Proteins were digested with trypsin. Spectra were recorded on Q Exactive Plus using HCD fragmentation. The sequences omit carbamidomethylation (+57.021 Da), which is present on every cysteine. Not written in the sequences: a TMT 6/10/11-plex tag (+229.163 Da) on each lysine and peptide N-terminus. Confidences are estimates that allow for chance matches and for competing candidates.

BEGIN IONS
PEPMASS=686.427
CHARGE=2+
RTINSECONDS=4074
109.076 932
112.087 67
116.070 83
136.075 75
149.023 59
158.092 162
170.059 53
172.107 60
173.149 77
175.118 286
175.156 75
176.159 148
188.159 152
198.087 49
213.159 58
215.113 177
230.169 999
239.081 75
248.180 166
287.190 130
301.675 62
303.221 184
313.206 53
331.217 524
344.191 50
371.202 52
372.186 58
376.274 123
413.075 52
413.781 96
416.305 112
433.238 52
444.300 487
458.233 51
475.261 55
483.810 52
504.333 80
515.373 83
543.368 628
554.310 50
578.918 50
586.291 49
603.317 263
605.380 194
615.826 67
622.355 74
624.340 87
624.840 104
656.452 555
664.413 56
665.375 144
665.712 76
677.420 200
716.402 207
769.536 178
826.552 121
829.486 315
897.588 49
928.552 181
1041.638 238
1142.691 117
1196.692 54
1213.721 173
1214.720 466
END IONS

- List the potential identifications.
  TLVLIGASGVGR (0.99)

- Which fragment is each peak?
  112.087 -> Imm-R-NH3, 158.092 -> y1-NH3, 175.118 -> y1, 213.159 -> int(LV), 215.113 -> y2-NH3, 230.169 -> cleaved tag, 303.221 -> a1, 331.217 -> b1, 371.202 -> y4-NH3, 416.305 -> a2, 444.300 -> b2, 458.233 -> y5-NH3, 475.261 -> y5, 515.373 -> a3, 543.368 -> b3, 586.291 -> y7-NH3, 603.317 -> y7, 656.452 -> b4, 677.420 -> prec-H2O²⁺, 716.402 -> y8, 769.536 -> b5, 826.552 -> b6, 829.486 -> y9, 897.588 -> b7, 928.552 -> y10, 1041.638 -> b9

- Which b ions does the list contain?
  b1, b2, b3, b4, b5, b6, b7 and b9.

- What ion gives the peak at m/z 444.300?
  m/z: 444.300 | Ion: b2 | Description: the first 2 residues (TL), charge 1+

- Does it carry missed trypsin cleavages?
  None present.

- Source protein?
  55 kDa erythrocyte membrane protein (Mpp1, P70290), residues 284 to 295.